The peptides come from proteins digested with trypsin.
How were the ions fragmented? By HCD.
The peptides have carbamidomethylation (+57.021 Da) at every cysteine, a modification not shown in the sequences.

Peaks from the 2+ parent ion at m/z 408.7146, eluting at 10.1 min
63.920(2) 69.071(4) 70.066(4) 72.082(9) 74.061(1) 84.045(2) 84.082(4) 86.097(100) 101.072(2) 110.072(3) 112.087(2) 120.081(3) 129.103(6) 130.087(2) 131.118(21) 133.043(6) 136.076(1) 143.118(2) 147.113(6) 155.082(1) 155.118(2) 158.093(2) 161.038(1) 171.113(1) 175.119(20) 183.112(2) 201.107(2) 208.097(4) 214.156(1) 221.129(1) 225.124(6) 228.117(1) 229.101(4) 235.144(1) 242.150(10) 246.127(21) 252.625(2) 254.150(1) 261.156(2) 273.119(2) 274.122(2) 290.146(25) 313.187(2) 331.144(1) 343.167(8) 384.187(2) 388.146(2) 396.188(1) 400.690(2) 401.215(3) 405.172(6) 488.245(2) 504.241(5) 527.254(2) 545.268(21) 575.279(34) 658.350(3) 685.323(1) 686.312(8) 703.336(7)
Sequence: LQAVDDR
Match probability: 0.50
Alternative assignments: IQAVDDR 0.50
Fragment assignments (best match): L/I immonium at 86.097, y(5)+ at 575.279, y(2)+ at 290.146, y(1)+ at 175.119, b(2)+ at 242.150, V immonium at 72.082, y(6)-H2O++ at 343.167, y(6)-NH3+ at 686.312, y(6)+ at 703.336, b(2)-NH3+ at 225.124, y(3)+ at 405.172, y(4)+ at 504.241, internal AV-CO at 143.118, y(3)-NH3+ at 388.146, y(1)-NH3+ at 158.093, Q-NH3 immonium at 84.045, Q immonium at 101.072, b(3)+ at 313.187, y(2)-NH3+ at 273.119, y(4)++ at 252.625, R-NH3 immonium at 112.087, internal AV at 171.113, a(2)+ at 214.156, y(6)-H2O+ at 685.323